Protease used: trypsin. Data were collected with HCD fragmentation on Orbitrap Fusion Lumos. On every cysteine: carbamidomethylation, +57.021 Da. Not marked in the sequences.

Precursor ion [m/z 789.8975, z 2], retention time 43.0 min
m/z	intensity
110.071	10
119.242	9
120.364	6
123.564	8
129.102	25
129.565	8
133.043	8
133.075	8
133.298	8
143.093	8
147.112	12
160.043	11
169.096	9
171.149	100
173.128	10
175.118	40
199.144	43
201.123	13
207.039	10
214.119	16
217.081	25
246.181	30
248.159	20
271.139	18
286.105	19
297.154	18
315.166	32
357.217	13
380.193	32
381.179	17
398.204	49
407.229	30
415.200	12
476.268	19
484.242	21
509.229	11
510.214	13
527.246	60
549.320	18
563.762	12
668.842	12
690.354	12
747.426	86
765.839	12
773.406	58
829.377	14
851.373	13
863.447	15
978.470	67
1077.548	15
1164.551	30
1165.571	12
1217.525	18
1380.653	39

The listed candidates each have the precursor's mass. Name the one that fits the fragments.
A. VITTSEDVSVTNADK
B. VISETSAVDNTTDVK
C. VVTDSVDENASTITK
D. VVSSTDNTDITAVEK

C, that is, VVTDSVDENASTITK. How many b and y ions does each candidate match? 2 for A, 2 for B, 9 for C and 3 for D.

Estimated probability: 0.99
Peaks accounted for: {"147.11": "y1", "248.16": "y2", "549.32": "y5", "863.45": "y8", "978.47": "y9", "1077.55": "y10", "1164.55": "y11", "1380.65": "y13", "199.14": "b2", "129.10": "y1-H2O", "484.24": "b5-H2O", "171.15": "a2"}